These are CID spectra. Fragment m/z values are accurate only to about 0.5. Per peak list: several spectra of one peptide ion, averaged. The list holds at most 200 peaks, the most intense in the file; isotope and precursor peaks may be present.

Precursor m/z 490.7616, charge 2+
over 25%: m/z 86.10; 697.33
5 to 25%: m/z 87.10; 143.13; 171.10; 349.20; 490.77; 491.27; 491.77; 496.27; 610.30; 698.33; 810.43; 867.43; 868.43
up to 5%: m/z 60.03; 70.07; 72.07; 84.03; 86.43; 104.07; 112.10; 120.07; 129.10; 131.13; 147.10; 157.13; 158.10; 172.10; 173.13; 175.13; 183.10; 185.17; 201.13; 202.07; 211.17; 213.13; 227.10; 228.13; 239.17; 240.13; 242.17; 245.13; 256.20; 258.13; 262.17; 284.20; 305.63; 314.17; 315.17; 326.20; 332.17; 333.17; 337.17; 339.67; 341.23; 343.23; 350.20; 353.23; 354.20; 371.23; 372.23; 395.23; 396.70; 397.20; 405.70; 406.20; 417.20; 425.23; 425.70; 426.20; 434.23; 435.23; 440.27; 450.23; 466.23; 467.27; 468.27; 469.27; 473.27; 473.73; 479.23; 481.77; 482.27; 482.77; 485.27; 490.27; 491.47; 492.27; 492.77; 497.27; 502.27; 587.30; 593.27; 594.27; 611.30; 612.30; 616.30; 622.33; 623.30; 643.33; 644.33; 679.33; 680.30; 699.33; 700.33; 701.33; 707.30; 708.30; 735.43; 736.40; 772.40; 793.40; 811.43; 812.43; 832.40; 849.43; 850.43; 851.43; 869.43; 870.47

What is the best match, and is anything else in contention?
LGLSNFSSR
Certainty: 99%

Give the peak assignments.
120.07,imm. F
143.13,a2
171.10,b2
175.13,y1
262.17,y2
284.20,b3
349.20,y3
350.20,y3 isotope
405.70,y7^2+
468.27,b5-17
469.27,b5-17 isotope
481.77,p-18^2+
496.27,y4
497.27,y4 isotope
610.30,y5
611.30,y5 isotope
679.33,y6-18
697.33,y6
698.33,y6 isotope
810.43,y7
811.43,y7 isotope
867.43,y8
868.43,y8 isotope

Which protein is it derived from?
Aldo-keto reductase family 1 member A1 (Akr1a1, P51635), residues 159 to 167.

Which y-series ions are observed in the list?
y1, y2, y3, y4, y5, y6, y7 and y8.